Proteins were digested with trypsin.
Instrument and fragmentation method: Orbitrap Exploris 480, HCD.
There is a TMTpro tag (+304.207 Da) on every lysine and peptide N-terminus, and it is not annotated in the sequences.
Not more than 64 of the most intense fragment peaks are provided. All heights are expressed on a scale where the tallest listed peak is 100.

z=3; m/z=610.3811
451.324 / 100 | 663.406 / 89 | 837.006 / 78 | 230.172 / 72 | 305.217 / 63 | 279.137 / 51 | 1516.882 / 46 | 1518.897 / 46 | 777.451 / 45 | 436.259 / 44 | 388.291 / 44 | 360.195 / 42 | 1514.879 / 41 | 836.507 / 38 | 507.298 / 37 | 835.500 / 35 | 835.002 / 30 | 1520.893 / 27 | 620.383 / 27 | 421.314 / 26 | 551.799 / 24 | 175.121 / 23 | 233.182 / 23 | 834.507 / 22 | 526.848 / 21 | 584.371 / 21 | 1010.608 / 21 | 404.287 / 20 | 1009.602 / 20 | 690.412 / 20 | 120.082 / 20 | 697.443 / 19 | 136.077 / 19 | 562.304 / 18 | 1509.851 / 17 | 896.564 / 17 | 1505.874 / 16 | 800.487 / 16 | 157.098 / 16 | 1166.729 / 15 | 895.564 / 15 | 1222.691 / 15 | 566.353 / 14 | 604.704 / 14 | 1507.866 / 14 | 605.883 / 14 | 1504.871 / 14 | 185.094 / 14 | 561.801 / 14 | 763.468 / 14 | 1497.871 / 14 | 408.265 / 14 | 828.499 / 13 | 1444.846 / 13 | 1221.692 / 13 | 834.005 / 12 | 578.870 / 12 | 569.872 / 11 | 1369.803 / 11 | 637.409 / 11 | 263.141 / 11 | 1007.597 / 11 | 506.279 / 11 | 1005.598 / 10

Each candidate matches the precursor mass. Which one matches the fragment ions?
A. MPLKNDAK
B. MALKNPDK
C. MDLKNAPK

B, namely MALKNPDK.

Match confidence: near certain, 99%
Identified fragments: 451.324 is y1+, 663.406 is y3+, 305.217 is cleaved tag, 777.451 is y4+, 436.259 is b1+, 507.298 is b2+, 620.383 is b3+, 526.848 is b4++, 697.443 is y7++, 1166.729 is b5+, 566.353 is y2+, 604.704 is parent-NH3+++, 408.265 is a1+